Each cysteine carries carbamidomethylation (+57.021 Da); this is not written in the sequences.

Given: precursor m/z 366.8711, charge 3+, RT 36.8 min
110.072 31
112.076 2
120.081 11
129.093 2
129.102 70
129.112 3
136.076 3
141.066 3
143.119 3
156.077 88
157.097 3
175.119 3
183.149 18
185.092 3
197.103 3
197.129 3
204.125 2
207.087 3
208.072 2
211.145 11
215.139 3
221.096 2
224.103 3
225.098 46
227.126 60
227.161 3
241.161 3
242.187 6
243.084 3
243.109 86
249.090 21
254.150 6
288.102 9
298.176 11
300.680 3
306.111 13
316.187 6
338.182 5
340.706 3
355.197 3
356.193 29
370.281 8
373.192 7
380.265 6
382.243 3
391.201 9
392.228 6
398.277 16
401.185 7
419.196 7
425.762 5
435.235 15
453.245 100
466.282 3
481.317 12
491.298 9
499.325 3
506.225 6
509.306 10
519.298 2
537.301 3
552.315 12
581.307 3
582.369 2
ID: M(ox)TGLKVPLSH
Posterior probability: 99%
Alternative assignments: none
Elemental formula: C48H83N13O14S | Precursor error: +1.0 ppm | Backbone bonds with an ion: 8 of 9 | From protein: Cathepsin K (CTSK, P43235) | Position in protein: 90-99 | Residues the ladder does not order: M1-T2
Identified fragments: 156.08 is y1, 243.11 is y2, 356.19 is y3, 453.25 is y4, 227.13 is y4(2+), 552.32 is y5, 340.71 is y6(2+), 425.76 is y8(2+), 249.09 is b2, 306.11 is b3, 419.20 is b4, 225.10 is y2-H2O, 338.18 is y3-H2O, 435.24 is y4-H2O, 185.09 is b2-CH4SO, 288.10 is b3-H2O, 355.20 is b4-CH4SO, 401.19 is b4-H2O, 221.10 is a2, 391.20 is a4, 183.15 is int(PL-CO), 197.13 is int(VP), 211.15 is int(PL), 242.19 is int(LK), 298.18 is int(PLS), 398.28 is int(GLKV), 110.07 is imm H

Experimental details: Sample organism: Homo sapiens. Note that fragmentation was by HCD.